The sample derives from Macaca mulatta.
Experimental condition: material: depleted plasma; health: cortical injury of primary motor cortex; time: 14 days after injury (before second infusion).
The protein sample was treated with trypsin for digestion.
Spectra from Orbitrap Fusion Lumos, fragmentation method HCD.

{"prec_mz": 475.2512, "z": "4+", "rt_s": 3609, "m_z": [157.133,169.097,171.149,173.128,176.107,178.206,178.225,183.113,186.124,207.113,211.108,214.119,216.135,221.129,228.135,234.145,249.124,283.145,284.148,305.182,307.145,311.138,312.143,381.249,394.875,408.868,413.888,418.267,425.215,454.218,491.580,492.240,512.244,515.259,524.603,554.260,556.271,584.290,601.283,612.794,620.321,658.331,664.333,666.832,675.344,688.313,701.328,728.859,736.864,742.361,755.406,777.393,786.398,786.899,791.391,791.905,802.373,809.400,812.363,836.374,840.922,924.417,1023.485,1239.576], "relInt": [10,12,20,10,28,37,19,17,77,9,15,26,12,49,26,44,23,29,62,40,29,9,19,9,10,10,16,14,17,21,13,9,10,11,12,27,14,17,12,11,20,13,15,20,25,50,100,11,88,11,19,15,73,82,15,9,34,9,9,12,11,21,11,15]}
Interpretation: LNVVGTHRIEDDMLASK, very strong
Elemental formula: C80H136N24O27S | Calculated mass: 1896.9727 Da | Precursor error: +1.6 ppm | Intensity explained: 32% | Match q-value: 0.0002 | Protein match: Apolipoprotein B-100 (APOB, F7CEU1) | Residues: 3924-3940
Ion assignments:
* 211.108 = b2-17
* 216.135 = y2-18
* 228.135 = b2
* 234.145 = y2
* 305.182 = y3
* 418.267 = y4
* 491.580 = y13^3
* 524.603 = y14^3
* 664.333 = y6
* 666.832 = b12-17^2
* 675.344 = b12^2
* 736.864 = y13^2
* 777.393 = y14-18^2
* 786.398 = y14^2
* 786.899 = y14^2 isotope